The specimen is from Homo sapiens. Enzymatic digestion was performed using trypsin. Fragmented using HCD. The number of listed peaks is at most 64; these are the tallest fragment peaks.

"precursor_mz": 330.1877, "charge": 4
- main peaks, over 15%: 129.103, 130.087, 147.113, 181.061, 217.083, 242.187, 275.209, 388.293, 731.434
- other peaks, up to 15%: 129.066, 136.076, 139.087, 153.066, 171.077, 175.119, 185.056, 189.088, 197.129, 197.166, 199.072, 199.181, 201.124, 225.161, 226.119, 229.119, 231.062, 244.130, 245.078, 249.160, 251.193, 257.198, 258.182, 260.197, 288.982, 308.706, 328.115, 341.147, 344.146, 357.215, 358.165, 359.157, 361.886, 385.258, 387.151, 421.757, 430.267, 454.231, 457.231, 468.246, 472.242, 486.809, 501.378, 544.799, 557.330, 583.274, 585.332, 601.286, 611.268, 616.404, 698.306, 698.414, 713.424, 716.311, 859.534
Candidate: TDELKN(+0.98)DLLKK (0.99)
Molecular formula: C57H100N14O21
Calculated mass: 1316.7187 Da
Intensity explained: 62%
Bond coverage: 9 of 10
Protein: AMSH-like protease (STAMBPL1, Q96FJ0)
Protein's organism: Homo sapiens
Neutral mass: 1316.722 Da
Explained peaks:
129.103,y1-H2O
130.087,y1-NH3
147.113,y1
189.088,a2
199.072,b2-H2O
217.083,b2
251.193,y4++
257.198,y2-H2O
258.182,y2-NH3
275.209,y2
308.706,y5++
328.115,b3-H2O
344.146,int(N(+0.98)DL)
357.215,y6-H2O++
359.157,int(KN(+0.98)D)
388.293,y3
421.757,y7-NH3++
430.267,y7++
457.231,int(N(+0.98)DLL)
472.242,int(LKN(+0.98)D)
486.809,y8++
501.378,y4
616.404,y5
713.424,y6-H2O
731.434,y6
859.534,y7